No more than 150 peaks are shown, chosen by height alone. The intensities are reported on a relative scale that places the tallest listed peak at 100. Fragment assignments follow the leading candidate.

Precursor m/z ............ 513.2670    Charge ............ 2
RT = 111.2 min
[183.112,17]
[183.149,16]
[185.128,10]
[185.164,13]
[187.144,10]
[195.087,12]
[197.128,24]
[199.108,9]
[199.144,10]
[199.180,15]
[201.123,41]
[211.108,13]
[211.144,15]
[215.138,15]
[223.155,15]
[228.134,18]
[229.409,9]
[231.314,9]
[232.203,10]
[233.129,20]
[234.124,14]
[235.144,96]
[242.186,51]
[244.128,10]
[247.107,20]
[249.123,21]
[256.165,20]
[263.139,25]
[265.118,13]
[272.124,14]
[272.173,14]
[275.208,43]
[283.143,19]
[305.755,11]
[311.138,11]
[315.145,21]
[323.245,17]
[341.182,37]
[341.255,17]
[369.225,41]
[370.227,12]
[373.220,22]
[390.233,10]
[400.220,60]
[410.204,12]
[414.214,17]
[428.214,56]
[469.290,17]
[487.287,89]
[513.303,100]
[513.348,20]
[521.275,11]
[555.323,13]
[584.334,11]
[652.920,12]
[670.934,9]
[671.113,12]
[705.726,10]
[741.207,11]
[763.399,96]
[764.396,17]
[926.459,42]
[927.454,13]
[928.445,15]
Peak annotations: 235.14 a2, 263.14 b2, 275.21 y2, 341.18 int(PDK), 390.23 y3, 410.20 b3, 487.29 y4, 763.40 y6, 764.40 y6+i, 926.46 y7, 927.45 y7+i
Proposed sequence: VYFEPDKK
Conf.: very strong
PTMs: none
Elemental formula: C49H72N10O14
Matched intensity: 32%
Backbone bonds with an ion: 6 of 7
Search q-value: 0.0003
From protein: Translation initiation factor IF-3 (infC, Q8KAM9)
Specificity: one end was not made by the enzyme
Stretches of unproven order: none

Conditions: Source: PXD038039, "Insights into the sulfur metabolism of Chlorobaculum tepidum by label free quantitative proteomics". Sample source (organism): Chlorobaculum tepidum TLS. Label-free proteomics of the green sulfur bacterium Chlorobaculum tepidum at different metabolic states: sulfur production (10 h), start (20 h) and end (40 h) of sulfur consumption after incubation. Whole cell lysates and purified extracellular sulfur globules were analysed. Sample conditions: material: whole cell lysate; time: 20 hours post incubation. Cleaved with trypsin. Which fragmentation method? HCD.